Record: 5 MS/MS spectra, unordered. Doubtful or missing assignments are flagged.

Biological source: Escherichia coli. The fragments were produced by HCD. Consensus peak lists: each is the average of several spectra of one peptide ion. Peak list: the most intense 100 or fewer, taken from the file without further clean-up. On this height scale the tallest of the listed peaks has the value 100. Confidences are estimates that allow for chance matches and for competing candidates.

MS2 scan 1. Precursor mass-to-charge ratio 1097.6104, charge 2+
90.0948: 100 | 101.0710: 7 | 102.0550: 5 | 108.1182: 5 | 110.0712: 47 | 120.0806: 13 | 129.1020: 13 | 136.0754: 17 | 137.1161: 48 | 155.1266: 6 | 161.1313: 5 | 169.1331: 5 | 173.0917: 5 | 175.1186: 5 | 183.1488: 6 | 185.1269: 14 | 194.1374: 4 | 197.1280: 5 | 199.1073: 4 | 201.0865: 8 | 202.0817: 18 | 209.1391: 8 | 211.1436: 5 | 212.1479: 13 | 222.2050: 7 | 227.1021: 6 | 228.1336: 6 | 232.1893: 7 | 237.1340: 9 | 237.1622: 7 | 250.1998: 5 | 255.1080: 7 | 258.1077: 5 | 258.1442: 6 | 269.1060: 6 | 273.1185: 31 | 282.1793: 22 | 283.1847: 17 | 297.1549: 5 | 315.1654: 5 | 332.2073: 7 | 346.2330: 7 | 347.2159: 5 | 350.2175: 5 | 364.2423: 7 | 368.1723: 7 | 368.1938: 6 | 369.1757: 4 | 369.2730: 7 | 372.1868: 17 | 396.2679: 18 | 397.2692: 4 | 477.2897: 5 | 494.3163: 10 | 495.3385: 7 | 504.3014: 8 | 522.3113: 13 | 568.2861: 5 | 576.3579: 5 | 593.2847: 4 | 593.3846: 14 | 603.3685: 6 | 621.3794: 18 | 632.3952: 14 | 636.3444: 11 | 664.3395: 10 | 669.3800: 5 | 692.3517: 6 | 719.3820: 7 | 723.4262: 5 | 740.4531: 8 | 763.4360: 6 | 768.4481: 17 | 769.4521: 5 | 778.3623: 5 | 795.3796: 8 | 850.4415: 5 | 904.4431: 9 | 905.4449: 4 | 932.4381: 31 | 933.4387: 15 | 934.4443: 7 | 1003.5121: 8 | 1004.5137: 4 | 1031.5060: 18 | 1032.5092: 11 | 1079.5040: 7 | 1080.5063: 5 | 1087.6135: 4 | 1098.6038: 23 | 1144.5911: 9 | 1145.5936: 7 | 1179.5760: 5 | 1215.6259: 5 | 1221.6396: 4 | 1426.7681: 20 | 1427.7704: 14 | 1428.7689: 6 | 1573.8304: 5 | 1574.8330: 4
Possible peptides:
* K[Label:13C(6)15N(2)]LNSAVFPGGQGGPLMHVIAGK[Label:13C(6)15N(2)] [firm, 99%]
Modified residues: a heavy SILAC label on K1 and a heavy SILAC label on K22; Bonds covered: 13 of 21; Protein: Serine hydroxymethyltransferase (glyA, P0A825)
Fragment ions: 155.1266 -> y1 | 212.1479 -> y2 | 396.2679 -> y4 | 495.3385 -> y5 | 632.3952 -> y6 | 763.4360 -> y7 | 1087.6135 -> y11 | 1426.7681 -> y15 | 1573.8304 -> y16 | 250.1998 -> b2 | 364.2423 -> b3 | 522.3113 -> b5 | 621.3794 -> b6 | 768.4481 -> b7 | 1221.6396 -> b13 | 850.4415 -> b17 2+ | 137.1161 -> y1-H2O | 194.1374 -> y2-H2O | 232.1893 -> b2-H2O | 346.2330 -> b3-H2O | 347.2159 -> b3-NH3 | 504.3014 -> b5-H2O | 603.3685 -> b6-H2O | 222.2050 -> a2 | 494.3163 -> a5 | 593.3846 -> a6 | 740.4531 -> a7 | 255.1080 -> internal NSA-H2O | 258.1442 -> internal SAV | 273.1185 -> internal NSA | 297.1549 -> internal LNS-H2O | 315.1654 -> internal LNS | 350.2175 -> internal HVI | 368.1723 -> internal MHV | 372.1868 -> internal NSAV | 101.0710 -> imm. Q | 110.0712 -> imm. H | 120.0806 -> imm. F | 397.2692 -> y4 M+1 | 769.4521 -> b7 M+1 | 1427.7704 -> y15 M+1 | 1428.7689 -> y15 M+2 | 1574.8330 -> y16 M+1

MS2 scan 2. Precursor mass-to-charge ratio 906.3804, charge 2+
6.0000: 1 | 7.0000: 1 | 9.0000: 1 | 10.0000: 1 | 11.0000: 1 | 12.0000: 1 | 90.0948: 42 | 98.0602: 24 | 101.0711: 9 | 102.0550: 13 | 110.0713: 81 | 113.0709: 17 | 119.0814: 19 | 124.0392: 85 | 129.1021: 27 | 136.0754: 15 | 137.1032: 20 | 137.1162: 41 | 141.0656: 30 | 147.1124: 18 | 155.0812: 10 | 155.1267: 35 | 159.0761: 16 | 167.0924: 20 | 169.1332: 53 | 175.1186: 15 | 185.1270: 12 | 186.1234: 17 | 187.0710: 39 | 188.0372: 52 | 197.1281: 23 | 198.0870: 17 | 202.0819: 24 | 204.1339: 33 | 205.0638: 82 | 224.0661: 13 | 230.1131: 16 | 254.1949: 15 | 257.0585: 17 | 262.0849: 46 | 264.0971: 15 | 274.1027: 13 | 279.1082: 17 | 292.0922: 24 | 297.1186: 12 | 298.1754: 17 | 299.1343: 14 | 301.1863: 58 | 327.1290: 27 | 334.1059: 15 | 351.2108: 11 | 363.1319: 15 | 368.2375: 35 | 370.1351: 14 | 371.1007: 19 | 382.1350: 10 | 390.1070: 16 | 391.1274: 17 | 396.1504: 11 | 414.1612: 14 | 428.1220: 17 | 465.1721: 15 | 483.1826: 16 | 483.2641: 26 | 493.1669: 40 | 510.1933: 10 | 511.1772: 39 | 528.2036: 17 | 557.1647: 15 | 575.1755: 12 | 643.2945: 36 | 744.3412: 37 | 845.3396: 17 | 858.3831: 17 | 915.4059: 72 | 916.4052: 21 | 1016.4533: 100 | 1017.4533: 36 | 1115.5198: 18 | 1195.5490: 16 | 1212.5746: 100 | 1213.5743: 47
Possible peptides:
* G[Oxidation]MGESNPVTGNTC[Carbamidomethyl]DNVK[Oxidation] [tentative, 60%]
* something unlisted [tentative, 40%]
Fragment ions: 205.0638 -> b2 | 262.0849 -> b3 | 391.1274 -> b4 | 575.1755 -> b6-NH3 | 363.1319 -> a4 | 102.0550 -> imm. E

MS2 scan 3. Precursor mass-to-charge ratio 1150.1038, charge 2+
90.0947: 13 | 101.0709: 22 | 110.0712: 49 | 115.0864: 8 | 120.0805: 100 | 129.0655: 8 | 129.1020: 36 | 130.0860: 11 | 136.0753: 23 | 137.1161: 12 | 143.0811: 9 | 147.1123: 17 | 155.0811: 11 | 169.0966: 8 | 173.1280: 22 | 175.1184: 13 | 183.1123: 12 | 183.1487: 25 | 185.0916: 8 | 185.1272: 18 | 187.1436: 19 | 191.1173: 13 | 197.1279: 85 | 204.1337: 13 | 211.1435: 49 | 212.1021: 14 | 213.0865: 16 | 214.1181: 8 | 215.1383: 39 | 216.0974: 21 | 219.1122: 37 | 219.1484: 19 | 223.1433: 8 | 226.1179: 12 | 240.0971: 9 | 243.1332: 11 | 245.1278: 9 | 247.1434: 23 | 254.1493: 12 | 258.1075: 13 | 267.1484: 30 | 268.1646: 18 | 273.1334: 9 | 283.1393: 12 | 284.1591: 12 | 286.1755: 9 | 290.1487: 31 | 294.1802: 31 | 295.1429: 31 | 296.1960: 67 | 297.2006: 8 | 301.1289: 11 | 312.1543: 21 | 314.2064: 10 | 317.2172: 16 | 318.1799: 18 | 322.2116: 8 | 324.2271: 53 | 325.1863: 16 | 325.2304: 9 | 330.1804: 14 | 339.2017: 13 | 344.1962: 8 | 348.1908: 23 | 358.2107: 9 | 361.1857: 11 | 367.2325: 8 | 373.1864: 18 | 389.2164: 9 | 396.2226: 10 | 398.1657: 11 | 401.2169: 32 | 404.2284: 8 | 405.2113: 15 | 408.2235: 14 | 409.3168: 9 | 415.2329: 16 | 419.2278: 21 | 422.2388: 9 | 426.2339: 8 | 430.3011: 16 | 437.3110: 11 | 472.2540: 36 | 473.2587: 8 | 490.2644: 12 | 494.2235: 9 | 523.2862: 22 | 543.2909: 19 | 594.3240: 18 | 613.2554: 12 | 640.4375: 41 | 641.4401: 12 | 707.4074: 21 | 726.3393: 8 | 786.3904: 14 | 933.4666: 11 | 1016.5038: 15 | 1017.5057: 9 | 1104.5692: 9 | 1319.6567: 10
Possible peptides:
* ITVFAAASLTNA[Trimethyl]M[Oxidation]QDIATQFK [good, 90%]
Modified residues: trimethylation on A12 and oxidation on M13; Bonds covered: 8 of 20; Protein: Molybdate-binding protein ModA (modA, P37329)
Fragment ions: 147.1123 -> y1 | 294.1802 -> y2 | 422.2388 -> y3 | 523.2862 -> y4 | 594.3240 -> y5 | 707.4074 -> y6 | 215.1383 -> b2 | 314.2064 -> b3 | 129.1020 -> y1-H2O | 130.0860 -> y1-NH3 | 404.2284 -> y3-H2O | 405.2113 -> y3-NH3 | 933.4666 -> y8-NH3 | 197.1279 -> b2-H2O | 296.1960 -> b3-H2O | 187.1436 -> a2 | 214.1181 -> internal AAA | 268.1646 -> internal IAT-H2O | 286.1755 -> internal IAT | 290.1487 -> internal FAA | 318.1799 -> internal VFA | 330.1804 -> internal TVF-H2O | 348.1908 -> internal TVF | 361.1857 -> internal FAAA | 389.2164 -> internal VFAA | 419.2278 -> internal TVFA | 101.0709 -> imm. Q | 120.0805 -> imm. F | 297.2006 -> b3-H2O M+1

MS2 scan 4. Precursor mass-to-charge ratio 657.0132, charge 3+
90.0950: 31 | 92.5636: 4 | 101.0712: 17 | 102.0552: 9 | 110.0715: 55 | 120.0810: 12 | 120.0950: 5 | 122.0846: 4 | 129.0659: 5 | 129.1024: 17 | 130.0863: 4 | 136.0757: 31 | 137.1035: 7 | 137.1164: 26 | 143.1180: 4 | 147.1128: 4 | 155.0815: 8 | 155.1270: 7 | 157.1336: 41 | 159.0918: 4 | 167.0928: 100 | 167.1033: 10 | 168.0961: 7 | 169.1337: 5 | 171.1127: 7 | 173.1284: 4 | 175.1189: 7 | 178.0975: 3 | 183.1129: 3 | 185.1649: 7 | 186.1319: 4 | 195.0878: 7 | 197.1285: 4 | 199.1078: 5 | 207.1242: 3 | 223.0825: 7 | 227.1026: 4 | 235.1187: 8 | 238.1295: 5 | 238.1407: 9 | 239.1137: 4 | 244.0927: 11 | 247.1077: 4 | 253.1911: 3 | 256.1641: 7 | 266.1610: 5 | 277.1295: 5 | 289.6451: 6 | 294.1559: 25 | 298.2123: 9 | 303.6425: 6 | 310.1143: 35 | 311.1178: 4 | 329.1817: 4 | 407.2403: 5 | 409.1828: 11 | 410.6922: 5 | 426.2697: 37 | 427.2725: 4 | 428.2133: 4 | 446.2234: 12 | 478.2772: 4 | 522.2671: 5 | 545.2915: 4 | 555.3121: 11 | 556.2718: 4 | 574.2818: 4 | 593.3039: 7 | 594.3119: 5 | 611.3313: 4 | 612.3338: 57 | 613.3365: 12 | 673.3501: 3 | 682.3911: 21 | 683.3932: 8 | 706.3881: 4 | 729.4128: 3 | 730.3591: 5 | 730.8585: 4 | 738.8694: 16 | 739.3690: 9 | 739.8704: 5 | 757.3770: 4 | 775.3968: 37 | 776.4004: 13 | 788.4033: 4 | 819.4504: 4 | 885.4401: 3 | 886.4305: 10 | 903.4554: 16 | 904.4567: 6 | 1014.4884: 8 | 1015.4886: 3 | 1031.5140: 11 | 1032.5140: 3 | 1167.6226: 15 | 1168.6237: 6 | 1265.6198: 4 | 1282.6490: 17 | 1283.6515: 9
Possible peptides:
* IAIVH[Carbamidomethyl]DK[Carbamidomethyl]QQYGEGLAR[Carbamidomethyl] [tentative, 40%]
* IAIVH[Carbamidomethyl]DKQQYGE[Carbamidomethyl]GLAR[Carbamidomethyl] [speculative, 5%]
* IAIVHD[Carbamidomethyl]K[Carbamidomethyl]QQYGEGLAR[Carbamidomethyl] [speculative, 5%]
* something unlisted [tentative, 50%]
Fragment ions, taking the likeliest candidate: 298.2123 -> b3 | 706.3881 -> b6 | 157.1336 -> a2 | 101.0712 -> imm. Q | 102.0552 -> imm. E | 110.0715 -> imm. H | 136.0757 -> imm. Y

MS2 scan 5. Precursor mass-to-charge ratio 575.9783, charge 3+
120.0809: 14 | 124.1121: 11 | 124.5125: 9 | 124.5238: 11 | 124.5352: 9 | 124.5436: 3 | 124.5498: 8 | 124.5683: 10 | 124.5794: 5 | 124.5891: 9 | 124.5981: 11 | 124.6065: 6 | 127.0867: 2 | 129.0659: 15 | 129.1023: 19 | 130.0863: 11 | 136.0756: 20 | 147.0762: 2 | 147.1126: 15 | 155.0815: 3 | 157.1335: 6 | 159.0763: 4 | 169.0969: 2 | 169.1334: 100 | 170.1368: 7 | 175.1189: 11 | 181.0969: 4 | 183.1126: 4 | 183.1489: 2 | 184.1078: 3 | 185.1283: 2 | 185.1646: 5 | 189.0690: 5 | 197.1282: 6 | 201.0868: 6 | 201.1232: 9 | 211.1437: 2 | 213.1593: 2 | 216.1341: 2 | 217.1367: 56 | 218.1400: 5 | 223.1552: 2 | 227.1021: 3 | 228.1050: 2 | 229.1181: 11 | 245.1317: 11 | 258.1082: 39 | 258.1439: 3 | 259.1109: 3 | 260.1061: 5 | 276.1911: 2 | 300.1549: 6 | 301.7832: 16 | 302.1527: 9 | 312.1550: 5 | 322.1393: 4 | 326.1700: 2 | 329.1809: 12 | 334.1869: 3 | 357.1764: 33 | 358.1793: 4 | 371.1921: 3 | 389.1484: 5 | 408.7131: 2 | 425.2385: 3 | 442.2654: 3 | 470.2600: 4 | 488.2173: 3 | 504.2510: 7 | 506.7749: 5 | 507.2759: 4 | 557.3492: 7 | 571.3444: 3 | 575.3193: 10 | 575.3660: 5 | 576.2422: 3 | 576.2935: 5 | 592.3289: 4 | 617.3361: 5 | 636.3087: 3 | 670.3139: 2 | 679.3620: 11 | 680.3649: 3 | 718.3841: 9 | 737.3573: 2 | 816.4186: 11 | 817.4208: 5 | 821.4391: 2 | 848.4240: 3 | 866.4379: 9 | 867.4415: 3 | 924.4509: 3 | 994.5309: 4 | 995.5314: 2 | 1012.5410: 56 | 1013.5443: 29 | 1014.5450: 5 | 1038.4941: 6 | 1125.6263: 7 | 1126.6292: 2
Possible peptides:
* LMGAEVIPVHSGSATL[Oxidation]K [firm, 99%]
Modified residues: oxidation on L16; Bonds covered: 9 of 16; Protein: Tryptophan synthase beta chain (trpB, P0A879)
Fragment ions: 147.1126 -> y1 | 276.1911 -> y2 | 592.3289 -> y6 | 679.3620 -> y7 | 816.4186 -> y8 | 408.7131 -> y8 2+ | 1012.5410 -> y10 | 506.7749 -> y10 2+ | 1125.6263 -> y11 | 245.1317 -> b2 | 302.1527 -> b3 | 129.1023 -> y1-H2O | 130.0863 -> y1-NH3 | 994.5309 -> y10-H2O | 217.1367 -> a2 | 258.1082 -> internal GAE | 260.1061 -> internal MGA | 300.1549 -> internal AEV | 334.1869 -> internal PVH | 357.1764 -> internal GAEV | 389.1484 -> internal MGAE | 218.1400 -> a2 M+1 | 259.1109 -> internal GAE M+1 | 358.1793 -> internal GAEV M+1 | 507.2759 -> y10 2+ M+1 | 680.3649 -> y7 M+1 | 817.4208 -> y8 M+1 | 995.5314 -> y10-H2O M+1 | 1013.5443 -> y10 M+1 | 1014.5450 -> y10 M+2 | 1126.6292 -> y11 M+1